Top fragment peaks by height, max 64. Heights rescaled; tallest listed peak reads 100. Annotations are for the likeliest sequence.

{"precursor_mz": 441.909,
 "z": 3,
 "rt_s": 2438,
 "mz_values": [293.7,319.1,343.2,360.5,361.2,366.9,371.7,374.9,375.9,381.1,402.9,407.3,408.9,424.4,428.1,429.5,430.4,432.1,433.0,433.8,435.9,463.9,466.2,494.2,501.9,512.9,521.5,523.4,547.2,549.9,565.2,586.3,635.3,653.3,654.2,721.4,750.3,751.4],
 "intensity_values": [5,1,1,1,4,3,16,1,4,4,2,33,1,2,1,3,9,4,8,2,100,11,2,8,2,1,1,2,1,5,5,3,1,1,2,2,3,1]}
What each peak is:
586.3: y5
293.7: y5(2+)
371.7: y6(2+)
407.3: y7(2+)
463.9: y8(2+)
549.9: y10(2+)
381.1: b4-NH3
494.2: b5-NH3
721.4: b7-NH3
435.9: p-H2O(3+)
Peptide call: QPGDLARPNLSR - 0.99
PTMs: none
Chemical formula: C55H94N20O18
Calculated mass: 1322.7055 Da
Cleavages seen: 5 of 11
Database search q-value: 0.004
Residues whose order the peaks leave open: Q1-P2, G3-D4, P8-R12

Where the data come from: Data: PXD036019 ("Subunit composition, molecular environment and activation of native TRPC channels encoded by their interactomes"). Species listed for the study: Mus musculus and Rattus norvegicus. Experimental condition: material: brain plasma membrane-enriched fraction; extract: solubilised in ComplexioLyte CL-91. Protease used: trypsin. Low-resolution MS/MS; allow 0.5 m/z on fragment masses.